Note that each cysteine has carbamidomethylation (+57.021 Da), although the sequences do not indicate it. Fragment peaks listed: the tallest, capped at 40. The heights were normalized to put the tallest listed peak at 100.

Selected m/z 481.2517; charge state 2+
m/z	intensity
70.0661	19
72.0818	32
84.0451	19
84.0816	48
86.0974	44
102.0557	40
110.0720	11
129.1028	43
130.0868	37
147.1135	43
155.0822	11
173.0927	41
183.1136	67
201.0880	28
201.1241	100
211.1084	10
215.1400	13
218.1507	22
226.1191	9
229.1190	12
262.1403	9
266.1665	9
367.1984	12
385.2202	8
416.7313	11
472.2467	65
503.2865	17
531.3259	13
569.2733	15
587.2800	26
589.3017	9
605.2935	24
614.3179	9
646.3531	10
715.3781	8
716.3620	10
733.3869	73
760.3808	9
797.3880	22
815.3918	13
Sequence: EVSDRLDK
Reliability: near certain
PTMs: none
Precursor error: +1.3 ppm
Explained intensity: 72%
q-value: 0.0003
Taxon: Gibberella zeae
Precursor neutral mass: 960.489 Da
Identified fragments:
70.0661	19	?
72.0818	32	imm(V)
84.0451	19	imm(E-H2O)
84.0816	48	imm(K-NH3)
86.0974	44	imm(L/I)
102.0557	40	a1
110.0720	11	?
129.1028	43	y1-H2O
130.0868	37	y1-NH3
147.1135	43	y1
155.0822	11	?
173.0927	41	?
183.1136	67	?
201.0880	28	?
201.1241	100	a2
211.1084	10	b2-H2O
215.1400	13	?
218.1507	22	?
226.1191	9	?
229.1190	12	b2
262.1403	9	y2
266.1665	9	y4^2+
367.1984	12	y6^2+
385.2202	8	int DRL
416.7313	11	y7^2+
472.2467	65	parent-H2O^2+
503.2865	17	?
531.3259	13	y4
569.2733	15	b5-H2O
587.2800	26	b5
589.3017	9	?
605.2935	24	?
614.3179	9	?
646.3531	10	y5
715.3781	8	y6-H2O
716.3620	10	y6-NH3
733.3869	73	y6
760.3808	9	?
797.3880	22	b7-H2O
815.3918	13	b7

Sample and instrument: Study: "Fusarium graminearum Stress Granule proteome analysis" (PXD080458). Organism of origin: Fusarium graminearum. Stress granule-enriched fraction separated by SDS-PAGE; bands excised and trypsin digested; EASY-nLC-1000 with PepMap C18, 90 min gradient; Q Exactive, positive mode, data-dependent top-10 HCD. The sample: extract: stress granule-enriched fraction. The proteins had been digested by trypsin. Mass spectrometer used: Q Exactive.